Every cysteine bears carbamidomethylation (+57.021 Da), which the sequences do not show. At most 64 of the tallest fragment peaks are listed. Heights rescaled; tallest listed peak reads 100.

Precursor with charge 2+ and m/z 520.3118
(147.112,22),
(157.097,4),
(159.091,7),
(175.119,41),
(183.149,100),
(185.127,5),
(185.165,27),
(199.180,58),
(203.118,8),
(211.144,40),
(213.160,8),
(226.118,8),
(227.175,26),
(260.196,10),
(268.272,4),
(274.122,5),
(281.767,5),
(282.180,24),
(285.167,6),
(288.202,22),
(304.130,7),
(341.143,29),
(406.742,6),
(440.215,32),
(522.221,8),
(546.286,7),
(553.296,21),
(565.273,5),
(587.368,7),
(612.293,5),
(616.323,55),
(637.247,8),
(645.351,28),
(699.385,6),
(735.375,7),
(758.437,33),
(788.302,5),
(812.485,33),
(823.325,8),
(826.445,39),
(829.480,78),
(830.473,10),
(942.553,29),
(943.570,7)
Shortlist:
1. PLALVEEIR, fairly high, 90%
2. LPALQEAGLK, very low, 5%
The fragments do not clearly separate these candidates.
Modifications: none
Elemental formula: C47H82N12O14
Error: +1.6 ppm
Cleavages seen: 7 of 8
Identified fragments for the leading candidate: y_1 (175.119), a_2 (183.149), internal-LA (185.127), internal-LV-CO (185.165), b_2 (211.144), internal-LV (213.160), b_3 (282.180), y_2 (288.202), y_4 (546.286), y_5 (645.351), y_6 (758.437), y_7 (829.480), y_8 (942.553)

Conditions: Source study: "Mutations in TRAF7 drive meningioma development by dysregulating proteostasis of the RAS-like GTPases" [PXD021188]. The sample comes from Homo sapiens. Experimental condition: material: primary meningeal cells; extract: tryptic digest, total proteome. Protein cleavage by trypsin. The instrument was Q Exactive HF.